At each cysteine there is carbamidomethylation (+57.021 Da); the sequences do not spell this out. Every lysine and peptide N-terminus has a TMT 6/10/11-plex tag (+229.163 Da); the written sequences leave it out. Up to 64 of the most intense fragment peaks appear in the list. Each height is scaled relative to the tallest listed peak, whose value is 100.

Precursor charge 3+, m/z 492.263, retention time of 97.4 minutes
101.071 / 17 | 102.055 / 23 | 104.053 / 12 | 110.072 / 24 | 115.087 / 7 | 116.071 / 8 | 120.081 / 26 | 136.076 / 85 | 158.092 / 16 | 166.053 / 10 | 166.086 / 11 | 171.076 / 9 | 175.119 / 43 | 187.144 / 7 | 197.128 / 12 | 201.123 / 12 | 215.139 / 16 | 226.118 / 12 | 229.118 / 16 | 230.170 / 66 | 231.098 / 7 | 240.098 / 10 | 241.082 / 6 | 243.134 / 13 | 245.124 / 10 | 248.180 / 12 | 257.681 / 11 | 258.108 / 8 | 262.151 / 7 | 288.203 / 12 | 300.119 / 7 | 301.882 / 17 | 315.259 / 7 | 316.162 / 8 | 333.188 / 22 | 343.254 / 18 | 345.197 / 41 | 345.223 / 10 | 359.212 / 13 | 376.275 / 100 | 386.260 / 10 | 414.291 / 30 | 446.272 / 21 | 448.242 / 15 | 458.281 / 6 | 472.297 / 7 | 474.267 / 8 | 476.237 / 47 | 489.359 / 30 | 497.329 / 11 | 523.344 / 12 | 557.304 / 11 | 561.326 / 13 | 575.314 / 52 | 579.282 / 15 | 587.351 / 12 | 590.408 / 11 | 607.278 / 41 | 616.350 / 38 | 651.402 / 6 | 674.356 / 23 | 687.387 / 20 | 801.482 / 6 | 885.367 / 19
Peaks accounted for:
104.053 → immonium M
136.076 → immonium Y
230.170 → whole tag
345.197 → b_1
376.275 → y_1
448.242 → a_2
476.237 → b_2
489.359 → y_2
579.282 → a_3
590.408 → y_3
607.278 → b_3
885.367 → b_5
Top hit: DMMYDTIK
Posterior probability: 98%
Modifications: only the fixed ones | Molecular formula: C59[13C]8H109N11[15N]2O19S2 | Calculated mass: 1473.7613 Da | Explained intensity: 39% | Stretches of unproven order: Y4-D5

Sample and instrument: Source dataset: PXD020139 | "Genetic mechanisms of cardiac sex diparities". The sample was obtained from Mus musculus. Experimental condition: material: heart; mixed conditions: sexes and strains or genotypes in one TMT set; fraction: 3. Digestion was done with trypsin. MS2 spectra: HCD, acquired on Q Exactive HF.